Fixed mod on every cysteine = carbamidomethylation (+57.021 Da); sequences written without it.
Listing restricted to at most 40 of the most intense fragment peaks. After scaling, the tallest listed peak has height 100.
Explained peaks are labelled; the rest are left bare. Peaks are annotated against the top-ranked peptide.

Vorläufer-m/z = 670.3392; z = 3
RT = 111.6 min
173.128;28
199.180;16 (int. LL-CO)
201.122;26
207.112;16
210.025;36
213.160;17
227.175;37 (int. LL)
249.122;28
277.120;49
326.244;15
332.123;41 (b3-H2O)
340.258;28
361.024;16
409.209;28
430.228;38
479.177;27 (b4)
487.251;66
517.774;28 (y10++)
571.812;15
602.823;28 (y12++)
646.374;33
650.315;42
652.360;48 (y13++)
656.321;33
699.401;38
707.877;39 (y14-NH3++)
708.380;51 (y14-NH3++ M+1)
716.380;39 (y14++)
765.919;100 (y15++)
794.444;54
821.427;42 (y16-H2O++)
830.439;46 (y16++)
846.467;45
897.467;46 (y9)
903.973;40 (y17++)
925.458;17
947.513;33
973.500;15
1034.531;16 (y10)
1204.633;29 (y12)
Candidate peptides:
#1 DSFEVQVGLHELLGHGSGK (prob. 99%)
Calculated monoisotopic mass: 2008.0014 Da | Share of listed intensity explained: 49% | Backbone bonds with an ion: 8 of 18 | Precursor neutral mass: 2007.996 Da | Order taken from the database: D1-S2, G8-L9, E11-K19

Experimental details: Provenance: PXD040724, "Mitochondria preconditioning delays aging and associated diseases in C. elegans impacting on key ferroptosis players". This one is from Caenorhabditis elegans. Recorded for this sample: material: whole worms; extract: tryptic digest of worm lysate. Proteolysis was carried out with trypsin. The spectra were recorded on Q Exactive.